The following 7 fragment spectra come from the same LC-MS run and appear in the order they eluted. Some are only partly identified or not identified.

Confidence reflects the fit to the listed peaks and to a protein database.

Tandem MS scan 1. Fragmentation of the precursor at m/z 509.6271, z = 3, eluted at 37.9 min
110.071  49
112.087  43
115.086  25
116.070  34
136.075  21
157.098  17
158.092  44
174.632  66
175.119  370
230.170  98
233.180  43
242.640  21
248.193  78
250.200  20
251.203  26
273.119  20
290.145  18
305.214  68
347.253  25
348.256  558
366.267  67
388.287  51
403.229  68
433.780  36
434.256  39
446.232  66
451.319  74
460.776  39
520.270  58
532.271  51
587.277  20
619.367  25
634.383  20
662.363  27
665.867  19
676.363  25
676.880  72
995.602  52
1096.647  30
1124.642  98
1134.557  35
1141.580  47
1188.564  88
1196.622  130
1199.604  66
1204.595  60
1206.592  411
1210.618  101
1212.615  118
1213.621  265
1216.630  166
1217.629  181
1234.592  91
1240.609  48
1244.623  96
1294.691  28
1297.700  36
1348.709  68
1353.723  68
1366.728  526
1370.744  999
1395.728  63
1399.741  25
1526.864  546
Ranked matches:
  [TMTpro]-EK[TMTpro]EELDR - toss-up, 55%
  [TMTpro]-EK[TMTpro]EEIDR - long shot, 35%
Leucine and isoleucine cannot be told apart here.
Fragment ions for the first candidate:
110.071  49 "n/a"
112.087  43 "imm R-17"
115.086  25 "n/a"
116.070  34 "n/a"
136.075  21 "n/a"
157.098  17 "n/a"
158.092  44 "y1-17"
174.632  66 "n/a"
175.119  370 "y1"
230.170  98 "n/a"
233.180  43 "n/a"
242.640  21 "n/a"
248.193  78 "n/a"
250.200  20 "n/a"
251.203  26 "n/a"
273.119  20 "y2-17"
290.145  18 "y2"
305.214  68 "tag ion"
347.253  25 "n/a"
348.256  558 "n/a"
366.267  67 "n/a"
388.287  51 "n/a"
403.229  68 "y3"
433.780  36 "b2^2+"
434.256  39 "b1"
446.232  66 "n/a"
451.319  74 "n/a"
460.776  39 "n/a"
520.270  58 "n/a"
532.271  51 "y4"
587.277  20 "n/a"
619.367  25 "b5^2+"
634.383  20 "n/a"
662.363  27 "n/a"
665.867  19 "n/a"
676.363  25 "n/a"
676.880  72 "b6^2+"
995.602  52 "b3"
1096.647  30 "a4"
1124.642  98 "b4"
1134.557  35 "n/a"
1141.580  47 "n/a"
1188.564  88 "n/a"
1196.622  130 "n/a"
1199.604  66 "n/a"
1204.595  60 "n/a"
1206.592  411 "n/a"
1210.618  101 "n/a"
1212.615  118 "n/a"
1213.621  265 "n/a"
1216.630  166 "n/a"
1217.629  181 "n/a"
1234.592  91 "n/a"
1240.609  48 "n/a"
1244.623  96 "n/a"
1294.691  28 "n/a"
1297.700  36 "n/a"
1348.709  68 "n/a"
1353.723  68 "n/a"
1366.728  526 "n/a"
1370.744  999 "n/a"
1395.728  63 "n/a"
1399.741  25 "n/a"
1526.864  546 "precursor"

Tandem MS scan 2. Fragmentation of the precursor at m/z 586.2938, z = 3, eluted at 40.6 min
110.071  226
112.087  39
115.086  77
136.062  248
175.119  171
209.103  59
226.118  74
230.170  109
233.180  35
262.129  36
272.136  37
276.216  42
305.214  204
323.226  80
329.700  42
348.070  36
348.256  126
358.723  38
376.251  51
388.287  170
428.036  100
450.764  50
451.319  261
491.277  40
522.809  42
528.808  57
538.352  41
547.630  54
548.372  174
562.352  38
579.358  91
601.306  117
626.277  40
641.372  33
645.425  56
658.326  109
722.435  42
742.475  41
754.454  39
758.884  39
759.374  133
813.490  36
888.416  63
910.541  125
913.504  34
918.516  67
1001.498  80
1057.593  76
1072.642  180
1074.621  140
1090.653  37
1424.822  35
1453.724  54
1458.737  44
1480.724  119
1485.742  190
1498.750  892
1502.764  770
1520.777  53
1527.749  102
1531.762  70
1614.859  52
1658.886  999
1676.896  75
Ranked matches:
  [TMTpro]-GAS[Phospho]RLETGPGGTNR - very likely, 90%
Bonds covered: 6 of 13
From protein: NHS-like 2 (Nhsl2, A0ABK0LAX7)
Fragment ions:
110.071  226 "n/a"
112.087  39 "imm R-17"
115.086  77 "n/a"
136.062  248 "n/a"
175.119  171 "y1"
209.103  59 "n/a"
226.118  74 "n/a"
230.170  109 "n/a"
233.180  35 "n/a"
262.129  36 "n/a"
272.136  37 "y2-17"
276.216  42 "n/a"
305.214  204 "tag ion"
323.226  80 "n/a"
329.700  42 "b4-98^2+"
348.070  36 "n/a"
348.256  126 "n/a"
358.723  38 "n/a"
376.251  51 "n/a"
388.287  170 "n/a"
428.036  100 "n/a"
450.764  50 "b6-98^2+"
451.319  261 "n/a"
491.277  40 "n/a"
522.809  42 "n/a"
528.808  57 "n/a"
538.352  41 "n/a"
547.630  54 "n/a"
548.372  174 "n/a"
562.352  38 "n/a"
579.358  91 "n/a"
601.306  117 "y6"
626.277  40 "n/a"
641.372  33 "n/a"
645.425  56 "n/a"
658.326  109 "y7"
722.435  42 "n/a"
742.475  41 "n/a"
754.454  39 "n/a"
758.884  39 "n/a"
759.374  133 "y8"
813.490  36 "n/a"
888.416  63 "y9"
910.541  125 "n/a"
913.504  34 "n/a"
918.516  67 "n/a"
1001.498  80 "y10"
1057.593  76 "n/a"
1072.642  180 "n/a"
1074.621  140 "n/a"
1090.653  37 "n/a"
1424.822  35 "n/a"
1453.724  54 "n/a"
1458.737  44 "n/a"
1480.724  119 "n/a"
1485.742  190 "n/a"
1498.750  892 "n/a"
1502.764  770 "n/a"
1520.777  53 "n/a"
1527.749  102 "n/a"
1531.762  70 "n/a"
1614.859  52 "n/a"
1658.886  999 "n/a"
1676.896  75 "n/a"

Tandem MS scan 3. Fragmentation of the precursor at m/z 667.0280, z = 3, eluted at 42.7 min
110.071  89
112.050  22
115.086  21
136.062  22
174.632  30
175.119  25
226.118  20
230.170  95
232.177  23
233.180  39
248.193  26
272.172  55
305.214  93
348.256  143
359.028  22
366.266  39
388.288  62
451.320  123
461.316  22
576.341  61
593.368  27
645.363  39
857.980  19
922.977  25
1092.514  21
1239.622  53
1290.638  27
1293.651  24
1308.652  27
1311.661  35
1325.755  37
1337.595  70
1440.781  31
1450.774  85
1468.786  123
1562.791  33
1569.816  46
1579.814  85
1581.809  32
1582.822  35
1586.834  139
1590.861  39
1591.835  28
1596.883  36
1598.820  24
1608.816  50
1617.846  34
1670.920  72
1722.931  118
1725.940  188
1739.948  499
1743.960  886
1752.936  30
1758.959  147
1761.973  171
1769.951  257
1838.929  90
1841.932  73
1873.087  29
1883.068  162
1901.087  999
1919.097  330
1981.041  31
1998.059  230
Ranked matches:
  [TMTpro]-RDS[Phospho]EEK[TMTpro]DK[TMTpro] - very likely, 90%
Bonds covered: 3 of 7
Fragment ions:
110.071  89 "n/a"
112.050  22 "n/a"
115.086  21 "n/a"
136.062  22 "n/a"
174.632  30 "n/a"
175.119  25 "n/a"
226.118  20 "n/a"
230.170  95 "n/a"
232.177  23 "n/a"
233.180  39 "n/a"
248.193  26 "n/a"
272.172  55 "n/a"
305.214  93 "tag ion"
348.256  143 "n/a"
359.028  22 "n/a"
366.266  39 "n/a"
388.288  62 "n/a"
451.320  123 "y1"
461.316  22 "b1"
576.341  61 "b2"
593.368  27 "n/a"
645.363  39 "b3-98"
857.980  19 "n/a"
922.977  25 "n/a"
1092.514  21 "n/a"
1239.622  53 "n/a"
1290.638  27 "n/a"
1293.651  24 "n/a"
1308.652  27 "n/a"
1311.661  35 "n/a"
1325.755  37 "y6-98"
1337.595  70 "n/a"
1440.781  31 "y7-98"
1450.774  85 "b7-98"
1468.786  123 "n/a"
1562.791  33 "n/a"
1569.816  46 "n/a"
1579.814  85 "n/a"
1581.809  32 "n/a"
1582.822  35 "n/a"
1586.834  139 "n/a"
1590.861  39 "n/a"
1591.835  28 "n/a"
1596.883  36 "n/a"
1598.820  24 "n/a"
1608.816  50 "n/a"
1617.846  34 "n/a"
1670.920  72 "n/a"
1722.931  118 "n/a"
1725.940  188 "n/a"
1739.948  499 "n/a"
1743.960  886 "n/a"
1752.936  30 "n/a"
1758.959  147 "n/a"
1761.973  171 "n/a"
1769.951  257 "n/a"
1838.929  90 "n/a"
1841.932  73 "n/a"
1873.087  29 "n/a"
1883.068  162 "n/a"
1901.087  999 "n/a"
1919.097  330 "n/a"
1981.041  31 "n/a"
1998.059  230 "n/a"

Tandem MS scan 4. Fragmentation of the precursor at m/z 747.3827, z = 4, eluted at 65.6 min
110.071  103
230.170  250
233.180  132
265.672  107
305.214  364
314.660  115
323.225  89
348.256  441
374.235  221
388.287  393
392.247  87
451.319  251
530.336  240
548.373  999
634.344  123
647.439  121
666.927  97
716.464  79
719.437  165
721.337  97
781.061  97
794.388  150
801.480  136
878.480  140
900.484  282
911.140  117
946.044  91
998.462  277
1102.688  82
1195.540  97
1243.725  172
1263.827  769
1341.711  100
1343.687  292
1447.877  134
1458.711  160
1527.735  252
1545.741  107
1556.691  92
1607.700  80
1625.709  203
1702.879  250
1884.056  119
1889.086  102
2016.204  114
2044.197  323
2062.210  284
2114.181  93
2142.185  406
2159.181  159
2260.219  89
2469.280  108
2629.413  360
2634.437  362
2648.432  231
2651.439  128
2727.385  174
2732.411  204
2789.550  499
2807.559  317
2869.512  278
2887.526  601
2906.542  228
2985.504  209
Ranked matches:
  [TMTpro]-RS[Phospho]PSADQSLDDS[Phospho]PSK[TMTpro]VPK[TMTpro] - very likely, 90%
Bonds covered: 8 of 17
Fragment ions:
110.071  103 "n/a"
230.170  250 "n/a"
233.180  132 "n/a"
265.672  107 "b2-98^2+"
305.214  364 "tag ion"
314.660  115 "b2^2+"
323.225  89 "n/a"
348.256  441 "n/a"
374.235  221 "n/a"
388.287  393 "n/a"
392.247  87 "n/a"
451.319  251 "y1"
530.336  240 "b2-98"
548.373  999 "y2"
634.344  123 "n/a"
647.439  121 "y3"
666.927  97 "y7-98^2+"
716.464  79 "int(PSK[TMTpro]V)"
719.437  165 "n/a"
721.337  97 "b10^2+"
781.061  97 "n/a"
794.388  150 "b4-18"
801.480  136 "n/a"
878.480  140 "y10-18^2+"
900.484  282 "b6-98"
911.140  117 "n/a"
946.044  91 "y12-98^2+"
998.462  277 "b6"
1102.688  82 "n/a"
1195.540  97 "b8-18"
1243.725  172 "n/a"
1263.827  769 "y6"
1341.711  100 "n/a"
1343.687  292 "b10-98"
1447.877  134 "y8-98"
1458.711  160 "b11-98"
1527.735  252 "n/a"
1545.741  107 "n/a"
1556.691  92 "b11"
1607.700  80 "n/a"
1625.709  203 "b12-98"
1702.879  250 "n/a"
1884.056  119 "n/a"
1889.086  102 "n/a"
2016.204  114 "n/a"
2044.197  323 "n/a"
2062.210  284 "n/a"
2114.181  93 "n/a"
2142.185  406 "n/a"
2159.181  159 "n/a"
2260.219  89 "n/a"
2469.280  108 "n/a"
2629.413  360 "n/a"
2634.437  362 "n/a"
2648.432  231 "n/a"
2651.439  128 "n/a"
2727.385  174 "n/a"
2732.411  204 "n/a"
2789.550  499 "n/a"
2807.559  317 "n/a"
2869.512  278 "n/a"
2887.526  601 "n/a"
2906.542  228 "n/a"
2985.504  209 "n/a"

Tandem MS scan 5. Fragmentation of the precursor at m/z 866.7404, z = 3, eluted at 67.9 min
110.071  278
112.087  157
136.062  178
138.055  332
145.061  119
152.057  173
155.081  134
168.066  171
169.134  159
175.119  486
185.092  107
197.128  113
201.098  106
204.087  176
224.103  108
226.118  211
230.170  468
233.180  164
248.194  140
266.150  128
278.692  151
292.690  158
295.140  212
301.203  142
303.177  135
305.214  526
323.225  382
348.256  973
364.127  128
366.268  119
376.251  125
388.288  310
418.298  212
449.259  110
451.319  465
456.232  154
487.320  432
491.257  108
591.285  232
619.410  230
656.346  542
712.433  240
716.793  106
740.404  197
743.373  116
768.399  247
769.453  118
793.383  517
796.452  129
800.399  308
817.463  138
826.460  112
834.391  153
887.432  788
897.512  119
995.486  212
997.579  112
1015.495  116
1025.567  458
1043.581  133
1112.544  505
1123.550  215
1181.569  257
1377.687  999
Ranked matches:
  [TMTpro]-LS[Phospho]PQGQQPVS[Phospho]PQSGSPQQQR - near certain, 99%
Bonds covered: 11 of 19
From protein: Synapsin-3 (Syn3, O70441)
Fragment ions:
110.071  278 "n/a"
112.087  157 "imm R-17"
136.062  178 "n/a"
138.055  332 "n/a"
145.061  119 "int(SG)"
152.057  173 "n/a"
155.081  134 "n/a"
168.066  171 "n/a"
169.134  159 "int(PV-28)"
175.119  486 "y1"
185.092  107 "int(SP)"
197.128  113 "int(PV)"
201.098  106 "n/a"
204.087  176 "n/a"
224.103  108 "n/a"
226.118  211 "int(PQ)"
230.170  468 "n/a"
233.180  164 "n/a"
248.194  140 "n/a"
266.150  128 "n/a"
278.692  151 "n/a"
292.690  158 "n/a"
295.140  212 "n/a"
301.203  142 "n/a"
303.177  135 "y2"
305.214  526 "tag ion"
323.225  382 "n/a"
348.256  973 "n/a"
364.127  128 "int(PVS[Phospho])"
366.268  119 "n/a"
376.251  125 "n/a"
388.288  310 "n/a"
418.298  212 "b1"
449.259  110 "n/a"
451.319  465 "n/a"
456.232  154 "n/a"
487.320  432 "b2-98"
491.257  108 "n/a"
591.285  232 "y11-98^2+"
619.410  230 "n/a"
656.346  542 "y5"
712.433  240 "b4-98"
716.793  106 "n/a"
740.404  197 "n/a"
743.373  116 "y6"
768.399  247 "n/a"
769.453  118 "b5-98"
793.383  517 "b4-17"
796.452  129 "n/a"
800.399  308 "y7"
817.463  138 "n/a"
826.460  112 "n/a"
834.391  153 "n/a"
887.432  788 "y8"
897.512  119 "b6-98"
995.486  212 "b6"
997.579  112 "n/a"
1015.495  116 "y9"
1025.567  458 "b7-98"
1043.581  133 "n/a"
1112.544  505 "y10"
1123.550  215 "b7"
1181.569  257 "y11-98"
1377.687  999 "y13-98"

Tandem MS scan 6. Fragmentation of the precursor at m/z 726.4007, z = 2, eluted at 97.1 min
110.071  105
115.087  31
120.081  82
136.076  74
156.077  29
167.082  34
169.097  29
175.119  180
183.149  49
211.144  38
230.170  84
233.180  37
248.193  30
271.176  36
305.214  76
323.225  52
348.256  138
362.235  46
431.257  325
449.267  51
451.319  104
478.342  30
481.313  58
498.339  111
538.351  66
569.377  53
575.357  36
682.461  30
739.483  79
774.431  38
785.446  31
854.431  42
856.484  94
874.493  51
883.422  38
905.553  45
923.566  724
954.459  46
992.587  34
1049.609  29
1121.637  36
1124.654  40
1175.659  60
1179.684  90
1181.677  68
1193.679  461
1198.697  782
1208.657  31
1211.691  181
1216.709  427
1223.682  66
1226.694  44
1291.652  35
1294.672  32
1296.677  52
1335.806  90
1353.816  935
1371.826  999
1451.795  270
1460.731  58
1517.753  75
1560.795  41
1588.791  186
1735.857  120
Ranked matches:
  [TMTpro]-GS[Phospho]PSGLAPILR - very likely, 95%
  [TMTpro]-GSPS[Phospho]GLAPILR - long shot, 5%
The fragments leave the site open.
Bonds covered: 7 of 10
From protein: Anion exchange protein 3 (Slc4a3, P23348)
Fragment ions for the first candidate:
110.071  105 "n/a"
115.087  31 "n/a"
120.081  82 "n/a"
136.076  74 "n/a"
156.077  29 "n/a"
167.082  34 "n/a"
169.097  29 "n/a"
175.119  180 "y1"
183.149  49 "n/a"
211.144  38 "n/a"
230.170  84 "n/a"
233.180  37 "n/a"
248.193  30 "n/a"
271.176  36 "y2-17"
305.214  76 "tag ion"
323.225  52 "n/a"
348.256  138 "n/a"
362.235  46 "b1"
431.257  325 "b2-98"
449.267  51 "n/a"
451.319  104 "n/a"
478.342  30 "n/a"
481.313  58 "y4-17"
498.339  111 "y4"
538.351  66 "n/a"
569.377  53 "y5"
575.357  36 "n/a"
682.461  30 "y6"
739.483  79 "y7"
774.431  38 "n/a"
785.446  31 "b6-98"
854.431  42 "n/a"
856.484  94 "b7-98"
874.493  51 "n/a"
883.422  38 "b6"
905.553  45 "y9-18"
923.566  724 "y9"
954.459  46 "b7"
992.587  34 "y10-98"
1049.609  29 "n/a"
1121.637  36 "n/a"
1124.654  40 "n/a"
1175.659  60 "n/a"
1179.684  90 "n/a"
1181.677  68 "n/a"
1193.679  461 "n/a"
1198.697  782 "n/a"
1208.657  31 "n/a"
1211.691  181 "n/a"
1216.709  427 "n/a"
1223.682  66 "n/a"
1226.694  44 "n/a"
1291.652  35 "n/a"
1294.672  32 "n/a"
1296.677  52 "n/a"
1335.806  90 "n/a"
1353.816  935 "n/a"
1371.826  999 "n/a"
1451.795  270 "precursor"
1460.731  58 "n/a"
1517.753  75 "n/a"
1560.795  41 "n/a"
1588.791  186 "n/a"
1735.857  120 "n/a"

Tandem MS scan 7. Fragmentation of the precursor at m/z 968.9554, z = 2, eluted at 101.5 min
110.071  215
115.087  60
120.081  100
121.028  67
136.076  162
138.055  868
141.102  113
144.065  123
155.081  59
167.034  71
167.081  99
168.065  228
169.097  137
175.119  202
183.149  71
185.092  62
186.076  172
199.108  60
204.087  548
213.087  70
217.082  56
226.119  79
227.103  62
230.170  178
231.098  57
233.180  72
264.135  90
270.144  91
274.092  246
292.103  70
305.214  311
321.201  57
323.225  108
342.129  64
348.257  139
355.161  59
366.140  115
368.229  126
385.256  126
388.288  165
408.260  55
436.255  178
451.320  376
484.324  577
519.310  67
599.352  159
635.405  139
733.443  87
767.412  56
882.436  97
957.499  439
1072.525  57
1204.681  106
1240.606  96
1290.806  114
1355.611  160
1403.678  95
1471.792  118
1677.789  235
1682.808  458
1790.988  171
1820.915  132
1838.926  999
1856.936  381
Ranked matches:
  [TMTpro]-MYS[Phospho]VDGVSDDVPIR - near certain, 99%
Bonds covered: 7 of 13
Fragment ions:
110.071  215 "n/a"
115.087  60 "n/a"
120.081  100 "n/a"
121.028  67 "n/a"
136.076  162 "imm Y"
138.055  868 "n/a"
141.102  113 "n/a"
144.065  123 "n/a"
155.081  59 "n/a"
167.034  71 "n/a"
167.081  99 "n/a"
168.065  228 "n/a"
169.097  137 "n/a"
175.119  202 "y1"
183.149  71 "n/a"
185.092  62 "n/a"
186.076  172 "n/a"
199.108  60 "n/a"
204.087  548 "n/a"
213.087  70 "n/a"
217.082  56 "n/a"
226.119  79 "n/a"
227.103  62 "n/a"
230.170  178 "n/a"
231.098  57 "n/a"
233.180  72 "n/a"
264.135  90 "n/a"
270.144  91 "n/a"
274.092  246 "n/a"
292.103  70 "n/a"
305.214  311 "tag ion"
321.201  57 "n/a"
323.225  108 "n/a"
342.129  64 "n/a"
348.257  139 "n/a"
355.161  59 "n/a"
366.140  115 "n/a"
368.229  126 "y3-17"
385.256  126 "y3"
388.288  165 "n/a"
408.260  55 "a1"
436.255  178 "b1"
451.320  376 "n/a"
484.324  577 "y4"
519.310  67 "n/a"
599.352  159 "y5"
635.405  139 "n/a"
733.443  87 "n/a"
767.412  56 "b4-98"
882.436  97 "b5-98"
957.499  439 "y9"
1072.525  57 "y10"
1204.681  106 "n/a"
1240.606  96 "n/a"
1290.806  114 "n/a"
1355.611  160 "b10-98"
1403.678  95 "y13-98"
1471.792  118 "n/a"
1677.789  235 "n/a"
1682.808  458 "n/a"
1790.988  171 "n/a"
1820.915  132 "n/a"
1838.926  999 "n/a"
1856.936  381 "n/a"

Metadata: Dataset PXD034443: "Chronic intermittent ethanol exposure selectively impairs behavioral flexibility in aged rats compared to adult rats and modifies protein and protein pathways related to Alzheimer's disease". Sample source (organism): Rattus norvegicus. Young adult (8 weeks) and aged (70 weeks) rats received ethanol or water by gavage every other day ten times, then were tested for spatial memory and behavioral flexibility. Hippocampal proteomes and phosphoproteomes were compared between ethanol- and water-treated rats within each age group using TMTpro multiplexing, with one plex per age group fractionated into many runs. Sample details: material: hippocampus; time: aged (70 weeks old at start); extract: phosphopeptide enrichment; tmt mix: ethanol gavage and water gavage rats; fraction: 5. Protein cleavage by trypsin. The measurements were made on Q Exactive HF.